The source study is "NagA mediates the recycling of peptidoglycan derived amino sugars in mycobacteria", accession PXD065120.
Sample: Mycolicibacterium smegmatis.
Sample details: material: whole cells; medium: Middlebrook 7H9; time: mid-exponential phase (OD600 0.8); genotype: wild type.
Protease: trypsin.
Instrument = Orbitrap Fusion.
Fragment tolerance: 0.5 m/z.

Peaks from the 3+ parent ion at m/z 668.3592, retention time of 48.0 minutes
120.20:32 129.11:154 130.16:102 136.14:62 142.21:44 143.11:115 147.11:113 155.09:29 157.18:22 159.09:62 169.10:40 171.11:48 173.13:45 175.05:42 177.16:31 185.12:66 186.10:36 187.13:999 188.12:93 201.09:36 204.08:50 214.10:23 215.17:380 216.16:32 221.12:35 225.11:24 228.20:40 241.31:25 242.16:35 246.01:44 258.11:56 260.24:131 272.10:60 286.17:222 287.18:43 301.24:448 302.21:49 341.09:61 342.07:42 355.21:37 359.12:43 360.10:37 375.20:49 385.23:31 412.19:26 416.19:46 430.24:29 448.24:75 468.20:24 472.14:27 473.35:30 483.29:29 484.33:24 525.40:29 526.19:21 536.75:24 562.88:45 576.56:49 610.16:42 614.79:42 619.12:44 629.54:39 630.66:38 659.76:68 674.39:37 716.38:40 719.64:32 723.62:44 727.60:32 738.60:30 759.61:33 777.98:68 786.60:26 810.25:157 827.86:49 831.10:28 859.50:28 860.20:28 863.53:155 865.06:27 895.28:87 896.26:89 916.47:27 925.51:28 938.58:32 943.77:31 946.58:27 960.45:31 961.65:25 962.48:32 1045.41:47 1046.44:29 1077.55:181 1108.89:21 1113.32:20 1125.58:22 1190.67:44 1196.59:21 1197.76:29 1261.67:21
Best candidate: TIAVTGSIATDHLM[+15.9949]KFPGK
P(correct): 99%
Mods: oxidation on M14 | Chemical formula: C89H147N23O27S | Theoretical neutral mass: 2002.0557 Da | Matched intensity: 42% | Cleavages seen: 7 of 18 | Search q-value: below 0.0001 | From protein: Adenosine kinase (MSMEG_4270, A0R059) | Position in protein: 2-20 | Taxon: Mycolicibacterium smegmatis | Measured neutral mass: 2002.056 Da
Peaks accounted for: y_1-18 (129.11), y_1 (147.11), a_2 (187.13), y_2 (204.08), b_2 (215.17), b_3 (286.17), y_3 (301.24), b_4 (385.23), y_4-18 (430.24), y_4 (448.24), y_15^2+ (810.25), y_16^2+ (859.50), y_17^2+ (895.28)